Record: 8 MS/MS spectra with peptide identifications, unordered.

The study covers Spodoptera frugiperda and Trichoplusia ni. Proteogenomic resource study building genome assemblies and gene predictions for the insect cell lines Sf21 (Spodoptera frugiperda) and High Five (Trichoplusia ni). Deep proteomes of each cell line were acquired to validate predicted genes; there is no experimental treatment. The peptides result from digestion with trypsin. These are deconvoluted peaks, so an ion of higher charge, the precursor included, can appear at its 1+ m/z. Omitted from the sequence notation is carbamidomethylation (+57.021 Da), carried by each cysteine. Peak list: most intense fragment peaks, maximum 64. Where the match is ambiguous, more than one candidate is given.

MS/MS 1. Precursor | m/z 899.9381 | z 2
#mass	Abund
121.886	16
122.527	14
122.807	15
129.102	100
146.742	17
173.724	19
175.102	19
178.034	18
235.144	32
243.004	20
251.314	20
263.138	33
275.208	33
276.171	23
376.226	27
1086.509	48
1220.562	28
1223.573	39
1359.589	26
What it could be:
1) VYLAEHFDDESAFKK	fairly confident, 90%
Mods: none
Formula: C83H119N19O26
Mass error: +2.4 ppm
Organism: Trichoplusia ni
Neutral mass: 1797.862 Da
Fragment assignments: y1-H2O at 129.102 | a2 at 235.144 | b2 at 263.138 | y2 at 275.208 | FK internal at 276.171 | b3 at 376.226 | y9 at 1086.509 | y10 at 1223.573 | b12-H2O at 1359.589

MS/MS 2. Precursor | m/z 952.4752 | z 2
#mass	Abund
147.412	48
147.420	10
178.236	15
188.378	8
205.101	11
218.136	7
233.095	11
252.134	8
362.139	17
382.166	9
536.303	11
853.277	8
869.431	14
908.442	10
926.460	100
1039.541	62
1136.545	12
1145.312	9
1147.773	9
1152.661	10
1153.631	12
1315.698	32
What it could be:
1) GFDPATYIIGPEEELPR	fairly confident, 90%
Mods: none
Formula: C87H130N20O28
Mass error: -0.3 ppm
Organism: Trichoplusia ni
Neutral mass: 1902.936 Da
Fragment assignments: b2 at 205.101 | y7 at 869.431 | y8-H2O at 908.442 | y8 at 926.460 | y9 at 1039.541 | y11 at 1315.698

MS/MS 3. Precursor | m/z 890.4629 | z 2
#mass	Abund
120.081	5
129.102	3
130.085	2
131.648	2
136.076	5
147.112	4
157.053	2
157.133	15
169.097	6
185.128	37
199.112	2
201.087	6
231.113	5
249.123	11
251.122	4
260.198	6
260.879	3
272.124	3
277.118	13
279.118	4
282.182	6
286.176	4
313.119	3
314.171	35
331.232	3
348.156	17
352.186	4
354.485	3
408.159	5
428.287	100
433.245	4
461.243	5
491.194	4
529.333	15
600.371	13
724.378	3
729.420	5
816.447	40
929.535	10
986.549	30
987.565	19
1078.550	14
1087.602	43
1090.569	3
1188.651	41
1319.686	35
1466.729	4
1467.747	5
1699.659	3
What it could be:
1) IAEFMTTGLSEATPALK	confident, 99%
Mods: none
Formula: C79H130N18O26S
Mass error: -0.7 ppm
Organism: Trichoplusia ni
Neutral mass: 1778.911 Da
Fragment assignments: imm. F at 120.081 | y1-H2O at 129.102 | y1-NH3 at 130.085 | y1 at 147.112 | a2 at 157.133 | PA internal at 169.097 | b2 at 185.128 | AE internal at 201.087 | EF-CO internal at 249.123 | FM-CO internal at 251.122 | y2 at 260.198 | EF internal at 277.118 | FM internal at 279.118 | PAL internal at 282.182 | a3 at 286.176 | b3 at 314.171 | y3 at 331.232 | AEF internal at 348.156 | EFM internal at 408.159 | y4 at 428.287 | a4 at 433.245 | b4 at 461.243 | y5 at 529.333 | y6 at 600.371 | y7 at 729.420 | y8 at 816.447 | y9 at 929.535 | y10 at 986.549 | y11 at 1087.602 | y12 at 1188.651 | y13 at 1319.686

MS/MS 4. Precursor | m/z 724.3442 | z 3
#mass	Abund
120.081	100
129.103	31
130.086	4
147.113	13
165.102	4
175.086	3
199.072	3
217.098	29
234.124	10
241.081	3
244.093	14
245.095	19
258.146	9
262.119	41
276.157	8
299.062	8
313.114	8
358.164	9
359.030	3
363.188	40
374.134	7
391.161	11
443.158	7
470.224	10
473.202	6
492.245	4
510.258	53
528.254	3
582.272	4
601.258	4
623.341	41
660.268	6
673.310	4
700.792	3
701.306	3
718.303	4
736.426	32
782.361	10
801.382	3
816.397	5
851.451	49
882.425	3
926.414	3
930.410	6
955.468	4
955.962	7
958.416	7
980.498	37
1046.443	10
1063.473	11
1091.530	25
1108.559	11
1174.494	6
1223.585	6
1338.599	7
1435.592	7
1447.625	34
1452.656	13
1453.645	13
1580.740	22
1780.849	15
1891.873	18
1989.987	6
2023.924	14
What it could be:
1) FNESIKNDDQEDLLFSEK	confident, 99%
Mods: none
Formula: C94H143N23O36
Mass error: +1.9 ppm
Organism: Trichoplusia ni
Neutral mass: 2170.011 Da
Fragment assignments: imm. F at 120.081 | y1-H2O at 129.103 | y1-NH3 at 130.086 | y1 at 147.113 | a2 at 234.124 | NE internal at 244.093 | b2-NH3 at 245.095 | y2-H2O at 258.146 | b2 at 262.119 | y2 at 276.157 | EDL internal at 358.164 | y3 at 363.188 | b3-NH3 at 374.134 | b3 at 391.161 | KNDD internal at 473.202 | y4-H2O at 492.245 | y4 at 510.258 | y5 at 623.341 | b12++ at 718.303 | y6 at 736.426 | y13-NH3++ at 782.361 | b7-NH3 at 816.397 | y7 at 851.451 | y15-NH3++ at 882.425 | y16++ at 955.468 | y16++ iso1 at 955.962 | y8 at 980.498 | b9-NH3 at 1046.443 | b9 at 1063.473 | y9-NH3 at 1091.530 | y9 at 1108.559 | b10-NH3 at 1174.494 | y10 at 1223.585 | y11 at 1338.599 | b12 at 1435.592 | y12 at 1452.656 | y13 at 1580.740 | y15 at 1780.849 | y16-H2O at 1891.873 | y17 at 2023.924

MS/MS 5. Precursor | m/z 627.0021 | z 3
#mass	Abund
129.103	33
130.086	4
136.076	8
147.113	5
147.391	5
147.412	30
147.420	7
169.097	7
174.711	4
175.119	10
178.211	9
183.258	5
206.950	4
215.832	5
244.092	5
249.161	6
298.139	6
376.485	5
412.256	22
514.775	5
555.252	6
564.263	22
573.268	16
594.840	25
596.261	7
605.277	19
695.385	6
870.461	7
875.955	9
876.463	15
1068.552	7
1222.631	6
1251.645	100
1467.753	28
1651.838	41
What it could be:
1) KVGDTGVEELRPGEPPAK	fairly confident, 90%
Mods: none
Formula: C81H135N23O28
Mass error: -0.1 ppm
Neutral mass: 1877.984 Da
Fragment assignments: y1-H2O at 129.103 | y1-NH3 at 130.086 | y1 at 147.113 | y4 at 412.256 | b10++ at 514.775 | y7 at 695.385 | y17++ at 875.955 | y17++ iso1 at 876.463 | y11 at 1222.631 | b14 at 1467.753 | y16 at 1651.838

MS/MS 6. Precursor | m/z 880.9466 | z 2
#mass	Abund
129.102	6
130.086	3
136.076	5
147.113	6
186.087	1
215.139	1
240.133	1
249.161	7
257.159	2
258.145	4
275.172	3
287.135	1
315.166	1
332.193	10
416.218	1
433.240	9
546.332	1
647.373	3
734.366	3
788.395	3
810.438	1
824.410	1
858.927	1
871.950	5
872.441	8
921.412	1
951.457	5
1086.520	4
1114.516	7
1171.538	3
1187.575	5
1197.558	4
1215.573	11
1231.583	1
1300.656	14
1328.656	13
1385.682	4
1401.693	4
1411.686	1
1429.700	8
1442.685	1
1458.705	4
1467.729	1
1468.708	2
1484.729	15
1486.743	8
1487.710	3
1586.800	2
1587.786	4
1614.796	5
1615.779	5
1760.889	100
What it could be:
1) LYPREEYYTLTGQK	confident, 99%
Mods: none
Formula: C81H121N19O25
Mass error: +0.3 ppm
Organism: Trichoplusia ni
Neutral mass: 1759.879 Da
Fragment assignments: y1-H2O at 129.102 | y1-NH3 at 130.086 | imm. Y at 136.076 | y1 at 147.113 | GQ internal at 186.087 | TL internal at 215.139 | a2 at 249.161 | y2-H2O at 257.159 | y2-NH3 at 258.145 | y2 at 275.172 | TGQ internal at 287.135 | y3-NH3 at 315.166 | y3 at 332.193 | y4-NH3 at 416.218 | y4 at 433.240 | y5 at 546.332 | y6 at 647.373 | y12-NH3++ at 734.366 | b6 at 788.395 | y7 at 810.438 | y13++ at 824.410 | parent-H2O++ at 871.950 | parent-NH3++ at 872.441 | b7 at 951.457 | a8 at 1086.520 | b8 at 1114.516 | a9 at 1187.575 | b9-H2O at 1197.558 | b9 at 1215.573 | y10 at 1231.583 | a10 at 1300.656 | b10 at 1328.656 | b11-H2O at 1411.686 | b11 at 1429.700 | y12-NH3 at 1467.729 | b12-H2O at 1468.708 | y12 at 1484.729 | b12 at 1486.743 | b13 at 1614.796 | parent at 1760.889

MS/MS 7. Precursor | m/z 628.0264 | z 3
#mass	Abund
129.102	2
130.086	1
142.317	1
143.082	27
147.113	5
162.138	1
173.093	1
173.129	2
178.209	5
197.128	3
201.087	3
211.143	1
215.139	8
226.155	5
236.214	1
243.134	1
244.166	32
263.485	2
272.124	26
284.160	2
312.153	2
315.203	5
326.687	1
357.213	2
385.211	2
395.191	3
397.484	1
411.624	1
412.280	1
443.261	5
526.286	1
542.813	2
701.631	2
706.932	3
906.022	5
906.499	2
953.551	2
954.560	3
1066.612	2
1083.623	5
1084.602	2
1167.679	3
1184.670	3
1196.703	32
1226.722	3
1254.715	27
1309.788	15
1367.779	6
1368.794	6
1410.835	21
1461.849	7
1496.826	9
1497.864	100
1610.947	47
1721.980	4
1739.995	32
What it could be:
1) AAEISTILEERILGAAPK	confident, 99%
Mods: none
Formula: C83H144N22O27
Mass error: +0.1 ppm
Neutral mass: 1881.057 Da
Fragment assignments: y1-H2O at 129.102 | y1-NH3 at 130.086 | b2 at 143.082 | y1 at 147.113 | AE-CO internal at 173.093 | TI-H2O internal at 197.128 | AE internal at 201.087 | TI internal at 215.139 | y2-H2O at 226.155 | EI internal at 243.134 | y2 at 244.166 | b3 at 272.124 | y3 at 315.203 | a4 at 357.213 | b4 at 385.211 | y5 at 443.261 | y17++ at 906.022 | y10 at 1083.623 | y11 at 1196.703 | y12 at 1309.788 | y13 at 1410.835 | b14 at 1496.826 | y14 at 1497.864 | y15 at 1610.947 | y16-H2O at 1721.980 | y16 at 1739.995

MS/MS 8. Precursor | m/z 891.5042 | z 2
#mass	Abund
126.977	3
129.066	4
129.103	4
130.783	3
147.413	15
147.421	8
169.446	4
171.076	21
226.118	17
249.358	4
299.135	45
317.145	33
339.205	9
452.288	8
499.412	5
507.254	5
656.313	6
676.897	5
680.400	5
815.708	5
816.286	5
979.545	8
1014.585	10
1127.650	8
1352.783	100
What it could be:
1) STQIPQIILDDAIINK	fairly confident, 90%
Mods: none
Formula: C79H136N20O26
Mass error: +0.2 ppm
Organism: Trichoplusia ni
Neutral mass: 1780.994 Da
Fragment assignments: y1-H2O at 129.103 | b2-H2O at 171.076 | PQ internal at 226.118 | b3-H2O at 299.135 | b3 at 317.145 | QIP internal at 339.205 | IPQI internal at 452.288 | y12++ at 676.897 | PQIILD internal at 680.400 | y9 at 1014.585 | y10 at 1127.650 | y12 at 1352.783